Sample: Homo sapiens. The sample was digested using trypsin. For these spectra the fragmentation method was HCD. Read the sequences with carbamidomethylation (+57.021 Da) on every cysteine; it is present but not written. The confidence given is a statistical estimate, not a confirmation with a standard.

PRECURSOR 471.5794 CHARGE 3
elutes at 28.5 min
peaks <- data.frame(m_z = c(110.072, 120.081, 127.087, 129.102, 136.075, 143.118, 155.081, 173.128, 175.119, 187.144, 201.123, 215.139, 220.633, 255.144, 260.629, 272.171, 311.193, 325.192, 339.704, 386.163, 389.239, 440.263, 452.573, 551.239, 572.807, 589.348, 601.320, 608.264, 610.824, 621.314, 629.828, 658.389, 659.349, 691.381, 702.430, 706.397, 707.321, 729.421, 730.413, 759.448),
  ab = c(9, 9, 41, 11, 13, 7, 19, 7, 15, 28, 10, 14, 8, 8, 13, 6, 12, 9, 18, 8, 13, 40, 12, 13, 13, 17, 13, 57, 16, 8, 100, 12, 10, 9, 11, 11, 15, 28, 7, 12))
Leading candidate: GPGGPR(+14.02)GIVGGGMMR
Chance of being right: 99%
Modified residues: methylation on R6 | Molecular formula: C58H101N21O16S2 | Error: -0.9 ppm | Cleavages seen: 8 of 14 | Protein: Ras GTPase-activating protein-binding protein 2 (G3BP2, Q9UN86) | Location: 433-447 | Precursor neutral mass: 1411.716 Da
Peak assignments:
127.09  a2
155.08  b2
175.12  y1
452.57  y14+++
551.24  y5
572.81  y11++
601.32  y12++
608.26  y6
621.31  y13-NH3++
629.83  y13++
706.40  b8
707.32  y7